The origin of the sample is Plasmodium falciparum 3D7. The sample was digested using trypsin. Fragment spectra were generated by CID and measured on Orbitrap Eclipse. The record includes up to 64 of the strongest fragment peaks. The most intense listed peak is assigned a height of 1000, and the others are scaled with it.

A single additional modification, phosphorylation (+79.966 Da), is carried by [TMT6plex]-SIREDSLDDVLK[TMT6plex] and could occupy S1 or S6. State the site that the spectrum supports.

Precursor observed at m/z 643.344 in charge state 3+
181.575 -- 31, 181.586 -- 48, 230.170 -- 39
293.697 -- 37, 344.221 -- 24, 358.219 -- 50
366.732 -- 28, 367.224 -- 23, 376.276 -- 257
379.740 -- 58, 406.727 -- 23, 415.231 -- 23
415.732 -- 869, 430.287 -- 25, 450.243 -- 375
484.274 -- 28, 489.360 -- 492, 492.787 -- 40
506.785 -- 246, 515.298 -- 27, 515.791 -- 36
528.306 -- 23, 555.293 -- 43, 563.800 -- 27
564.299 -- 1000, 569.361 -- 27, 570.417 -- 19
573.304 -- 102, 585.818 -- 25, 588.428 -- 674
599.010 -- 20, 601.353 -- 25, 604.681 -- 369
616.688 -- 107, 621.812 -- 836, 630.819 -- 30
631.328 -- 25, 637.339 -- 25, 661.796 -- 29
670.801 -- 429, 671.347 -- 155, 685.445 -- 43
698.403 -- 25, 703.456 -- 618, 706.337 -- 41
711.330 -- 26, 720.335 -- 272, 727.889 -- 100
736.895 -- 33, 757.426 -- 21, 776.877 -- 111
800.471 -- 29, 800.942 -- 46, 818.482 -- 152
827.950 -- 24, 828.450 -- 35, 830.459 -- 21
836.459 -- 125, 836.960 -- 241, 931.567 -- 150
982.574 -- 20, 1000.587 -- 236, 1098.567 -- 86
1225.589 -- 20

The site of modification is S6; the peptide is [TMT6plex]-SIREDS[Phospho]LDDVLK[TMT6plex]. The site that agrees with b4++ at 358.219, b5++ at 415.732 and y7+ at 1098.567 is S6 and not S1.

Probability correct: 99%
Ions assigned:
cleaved tag: 230.170
b3++: 293.697
b4++: 358.219
y1+: 376.276
b5-H2O++: 406.727
b5++: 415.732
b2+: 430.287
b6-H3PO4++: 450.243
y2+: 489.360
b7-H3PO4++: 506.785
b8-H3PO4++: 564.299
b3-NH3+: 569.361
y3-H2O+: 570.417
y3+: 588.428
b9-H3PO4++: 621.812
precursor-H2O+++: 637.339
b9-H2O++: 661.796
b9++: 670.801
b10-H3PO4++: 671.347
y4-H2O+: 685.445
b4-NH3+: 698.403
y4+: 703.456
b10-H2O++: 711.330
b10++: 720.335
b11-H3PO4++: 727.889
y11-H3PO4++: 757.426
b11++: 776.877
y5-H2O+: 800.471
y5+: 818.482
b5+: 830.459
y6+: 931.567
y7-H3PO4+: 1000.587
y7+: 1098.567